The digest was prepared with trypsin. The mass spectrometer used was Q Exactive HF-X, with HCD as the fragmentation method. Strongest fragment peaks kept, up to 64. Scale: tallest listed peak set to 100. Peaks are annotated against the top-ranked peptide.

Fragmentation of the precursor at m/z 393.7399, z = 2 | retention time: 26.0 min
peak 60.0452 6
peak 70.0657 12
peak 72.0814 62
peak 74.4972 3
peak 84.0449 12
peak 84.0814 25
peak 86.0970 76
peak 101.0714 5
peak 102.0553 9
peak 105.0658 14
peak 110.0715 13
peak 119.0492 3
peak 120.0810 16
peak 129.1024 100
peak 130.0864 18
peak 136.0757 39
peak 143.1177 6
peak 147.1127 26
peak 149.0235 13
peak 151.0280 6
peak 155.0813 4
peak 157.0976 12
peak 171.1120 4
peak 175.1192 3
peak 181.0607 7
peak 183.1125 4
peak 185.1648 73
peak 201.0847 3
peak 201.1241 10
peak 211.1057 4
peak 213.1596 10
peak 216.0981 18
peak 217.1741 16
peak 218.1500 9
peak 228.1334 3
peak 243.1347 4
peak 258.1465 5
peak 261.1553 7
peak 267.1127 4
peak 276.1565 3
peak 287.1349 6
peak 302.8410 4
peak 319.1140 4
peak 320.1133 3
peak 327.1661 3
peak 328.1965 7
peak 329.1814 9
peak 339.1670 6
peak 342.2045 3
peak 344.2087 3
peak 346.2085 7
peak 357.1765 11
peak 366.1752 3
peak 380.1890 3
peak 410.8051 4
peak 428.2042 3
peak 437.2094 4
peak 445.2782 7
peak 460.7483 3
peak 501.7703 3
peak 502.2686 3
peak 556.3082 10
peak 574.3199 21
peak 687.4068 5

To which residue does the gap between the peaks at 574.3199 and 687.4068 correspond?
Gap: 113.0869 | Match: leucine or isoleucine (L/I) | Residue mass: 113.0841

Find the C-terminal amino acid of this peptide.
It is lysine (K).

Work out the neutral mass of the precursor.
785.465 Da, which is the difference m/z − 1.00728 multiplied by 2.

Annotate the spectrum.
72.08 V immonium, 84.04 E-H2O immonium, 84.08 K-NH3 immonium, 86.10 L/I immonium, 101.07 Q immonium, 102.06 E immonium, 129.10 y1-H2O, 130.09 y1-NH3, 147.11 y1, 185.16 a2, 201.12 y2-NH3, 213.16 b2, 218.15 y2, 228.13 internal VQ, 243.13 internal IE, 328.20 y3-H2O, 329.18 y3-NH3, 339.17 internal EVQ-H2O, 342.20 b3, 344.21 y6++, 346.21 y3, 357.18 internal EVQ, 445.28 y4, 556.31 y5-H2O, 574.32 y5, 687.41 y6

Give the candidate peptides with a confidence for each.
VIEVQAK
Probability: 99%

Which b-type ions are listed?
b2 and b3.

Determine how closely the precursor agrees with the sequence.
Expected m/z 393.7396; deviation +0.7 ppm.

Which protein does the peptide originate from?
Ester hydrolase C11orf54 homolog (Q91V76), residues 170 to 176 (other genes whose proteins hold it: 1).

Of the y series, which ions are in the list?
y1, y2, y3, y4, y5 and y6.